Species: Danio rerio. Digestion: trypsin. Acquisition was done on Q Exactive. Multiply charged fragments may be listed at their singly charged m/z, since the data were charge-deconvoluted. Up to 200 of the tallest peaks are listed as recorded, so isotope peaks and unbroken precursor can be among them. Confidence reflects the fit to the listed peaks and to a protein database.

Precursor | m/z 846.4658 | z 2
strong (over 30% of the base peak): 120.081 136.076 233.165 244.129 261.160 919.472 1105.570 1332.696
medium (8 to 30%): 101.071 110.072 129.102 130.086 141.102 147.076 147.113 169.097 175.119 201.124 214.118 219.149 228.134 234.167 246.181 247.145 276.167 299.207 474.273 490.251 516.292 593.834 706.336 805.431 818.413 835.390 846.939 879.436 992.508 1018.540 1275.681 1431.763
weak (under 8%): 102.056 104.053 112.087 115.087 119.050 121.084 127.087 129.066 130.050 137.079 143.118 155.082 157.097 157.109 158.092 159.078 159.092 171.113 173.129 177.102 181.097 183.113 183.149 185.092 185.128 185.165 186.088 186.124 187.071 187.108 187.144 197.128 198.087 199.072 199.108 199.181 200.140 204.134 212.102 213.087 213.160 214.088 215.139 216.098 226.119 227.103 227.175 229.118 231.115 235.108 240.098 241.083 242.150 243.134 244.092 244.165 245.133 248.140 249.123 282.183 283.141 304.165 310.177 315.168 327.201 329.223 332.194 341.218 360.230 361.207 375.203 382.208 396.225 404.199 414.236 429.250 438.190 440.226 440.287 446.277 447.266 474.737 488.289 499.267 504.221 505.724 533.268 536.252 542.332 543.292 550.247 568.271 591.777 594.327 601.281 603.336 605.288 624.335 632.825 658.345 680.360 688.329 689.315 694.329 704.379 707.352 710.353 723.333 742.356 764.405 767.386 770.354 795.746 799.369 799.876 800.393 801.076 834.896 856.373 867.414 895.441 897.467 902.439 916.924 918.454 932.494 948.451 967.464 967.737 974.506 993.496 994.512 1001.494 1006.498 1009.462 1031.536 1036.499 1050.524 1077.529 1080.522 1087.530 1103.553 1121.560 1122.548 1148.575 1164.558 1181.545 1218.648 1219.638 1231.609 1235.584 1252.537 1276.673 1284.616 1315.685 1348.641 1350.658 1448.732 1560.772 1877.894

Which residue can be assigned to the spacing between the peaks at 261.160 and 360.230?
They sit 99.070 apart, and that matches valine (V) (residue mass 99.068).

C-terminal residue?
K (lysine).

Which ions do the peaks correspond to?
  102.06 E immonium
  120.08 F immonium
  121.08 F immonium iso1
  129.10 y1-18
  130.09 y1-17
  143.12 internal GL-28
  147.11 y1
  157.10 internal VG
  169.10 internal SV-18
  171.11 internal GL
  173.13 internal LS-28
  183.11 internal LS-18
  186.12 internal VN-28
  187.11 internal SV
  187.14 internal TI-28
  197.13 internal TI-18
  198.09 internal NT-18
  201.12 internal LS
  214.12 internal VN
  215.14 internal TI
  216.10 internal NT
  219.15 internal FV-28
  228.13 internal GGL
  233.17 a2
  234.17 a2 iso1
  243.13 internal IE
  246.18 y2
  247.15 internal FV
  261.16 b2
  304.17 internal FVG
  315.17 internal VNT
  327.20 internal VGGL
  360.23 b3
  361.21 y3
  414.24 internal LSVN
  446.28 a5
  474.27 b5
  490.25 y4
  603.34 y5
  658.35 y13-17^2+
  704.38 y6
  805.43 y7
  902.44 y8-17
  919.47 y8
  1018.54 y9
  1105.57 y10
  1218.65 y11
  1275.68 y12
  1315.69 y13-17
  1332.70 y13
  1431.76 y14

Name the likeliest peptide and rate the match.
1) IFVGGLSVNTTIEDVK | confident

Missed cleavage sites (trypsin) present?
None.

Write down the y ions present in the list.
y1, y2, y3, y4, y5, y6, y7, y8, y9, y10, y11, y12, y13 and y14.

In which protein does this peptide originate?
RNA-binding protein Musashi homolog 1b isoform X1 (msi1b, A0AC58G6X6), residues 111 to 126.

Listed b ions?
b2, b3 and b5.